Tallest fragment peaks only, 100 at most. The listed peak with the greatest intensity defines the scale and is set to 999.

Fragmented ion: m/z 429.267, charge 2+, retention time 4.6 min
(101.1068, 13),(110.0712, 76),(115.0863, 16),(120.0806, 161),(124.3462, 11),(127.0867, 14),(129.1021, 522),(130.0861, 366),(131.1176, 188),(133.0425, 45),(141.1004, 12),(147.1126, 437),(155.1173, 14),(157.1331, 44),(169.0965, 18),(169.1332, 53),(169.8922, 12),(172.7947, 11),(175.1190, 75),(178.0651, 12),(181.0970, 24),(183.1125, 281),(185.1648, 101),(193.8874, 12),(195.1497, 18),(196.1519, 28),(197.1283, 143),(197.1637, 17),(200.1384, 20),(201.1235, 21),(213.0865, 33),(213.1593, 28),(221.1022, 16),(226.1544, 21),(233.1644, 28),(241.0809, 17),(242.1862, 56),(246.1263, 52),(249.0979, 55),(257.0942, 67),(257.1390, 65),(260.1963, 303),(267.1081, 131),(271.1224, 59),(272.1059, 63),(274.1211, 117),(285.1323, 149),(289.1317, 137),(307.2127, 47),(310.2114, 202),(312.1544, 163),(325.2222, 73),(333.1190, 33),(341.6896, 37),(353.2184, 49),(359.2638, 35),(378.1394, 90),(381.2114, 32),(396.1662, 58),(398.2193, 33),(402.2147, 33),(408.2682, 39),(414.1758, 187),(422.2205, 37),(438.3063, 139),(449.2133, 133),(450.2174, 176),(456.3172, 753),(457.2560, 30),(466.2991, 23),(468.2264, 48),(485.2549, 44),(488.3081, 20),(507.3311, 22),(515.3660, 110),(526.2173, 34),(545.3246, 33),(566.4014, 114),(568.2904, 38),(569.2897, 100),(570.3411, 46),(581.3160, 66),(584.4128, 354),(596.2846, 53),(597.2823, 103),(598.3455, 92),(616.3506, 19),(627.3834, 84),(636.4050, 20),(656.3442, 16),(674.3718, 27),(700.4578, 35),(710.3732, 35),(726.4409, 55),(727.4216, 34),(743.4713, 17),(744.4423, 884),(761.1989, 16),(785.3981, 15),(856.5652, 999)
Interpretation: IC(cam)KPVLK 0.99
Elemental formula: C39H72N10O9S; Theoretical neutral mass: 856.5204 Da; Share of listed intensity explained: 45%; Bond coverage: 6 of 6; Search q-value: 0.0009
Peak labels: 101.1068: immonium K | 129.1021: y1-H2O | 130.0861: y1-NH3 | 133.0425: immonium C(cam) | 147.1126: y1 | 242.1862: y2-H2O | 246.1263: a2 | 260.1963: y2 | 274.1211: b2 | 310.2114: int PVL | 325.2222: int KPV | 359.2638: y3 | 402.2147: b3 | 438.3063: y4-H2O | 456.3172: y4 | 485.2549: int C(cam)KPV | 581.3160: b5-NH3 | 584.4128: y5 | 727.4216: y6-NH3 | 744.4423: y6

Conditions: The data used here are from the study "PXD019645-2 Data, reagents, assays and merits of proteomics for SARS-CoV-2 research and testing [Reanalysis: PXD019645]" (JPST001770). Protease for the digest: trypsin. The instrument used was Orbitrap Fusion Lumos.